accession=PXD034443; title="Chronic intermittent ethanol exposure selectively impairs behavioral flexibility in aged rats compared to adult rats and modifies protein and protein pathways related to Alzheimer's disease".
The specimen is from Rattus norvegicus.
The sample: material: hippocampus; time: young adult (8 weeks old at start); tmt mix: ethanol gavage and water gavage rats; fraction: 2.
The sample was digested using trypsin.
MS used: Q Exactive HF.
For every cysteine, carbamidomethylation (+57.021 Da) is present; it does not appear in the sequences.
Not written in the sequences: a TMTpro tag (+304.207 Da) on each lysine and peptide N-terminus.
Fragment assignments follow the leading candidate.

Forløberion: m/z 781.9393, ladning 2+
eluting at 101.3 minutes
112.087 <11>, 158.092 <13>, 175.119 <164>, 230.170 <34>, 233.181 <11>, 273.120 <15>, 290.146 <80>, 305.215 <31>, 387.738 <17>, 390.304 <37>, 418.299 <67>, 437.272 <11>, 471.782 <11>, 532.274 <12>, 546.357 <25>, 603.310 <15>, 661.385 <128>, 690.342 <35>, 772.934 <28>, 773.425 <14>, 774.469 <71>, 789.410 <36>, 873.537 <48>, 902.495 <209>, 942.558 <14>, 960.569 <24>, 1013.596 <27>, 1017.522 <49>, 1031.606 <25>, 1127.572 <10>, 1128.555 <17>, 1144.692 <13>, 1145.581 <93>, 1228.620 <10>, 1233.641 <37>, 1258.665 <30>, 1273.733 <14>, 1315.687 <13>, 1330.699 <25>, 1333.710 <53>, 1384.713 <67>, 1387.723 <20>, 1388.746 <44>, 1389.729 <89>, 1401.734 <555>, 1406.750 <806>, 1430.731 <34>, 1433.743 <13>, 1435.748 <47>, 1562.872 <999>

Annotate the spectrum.
175.119: y1
290.146: y2
532.274: y4
603.310: y5
690.342: y6
789.410: y7
902.495: y8
1017.522: y9
1145.581: y10
418.299: b1
546.357: b2
661.385: b3
774.469: b4
873.537: b5
960.569: b6
1031.606: b7
1144.692: b8
1273.733: b9
158.092: y1-NH3
273.120: y2-NH3
1127.572: y10-H2O
1128.555: y10-NH3
942.558: b6-H2O
1013.596: b7-H2O
390.304: a1
772.934: p-H2O²⁺
773.425: p-NH3²⁺
1562.872: p
112.087: imm R-NH3
305.215: cleaved tag

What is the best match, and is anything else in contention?
LQDIVSALEDR 99%

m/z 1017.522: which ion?
The ion observed at m/z 1017.522 is y9. It represents the last 9 residues (DIVSALEDR), charge 1+.

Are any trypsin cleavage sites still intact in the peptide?
No missed sites.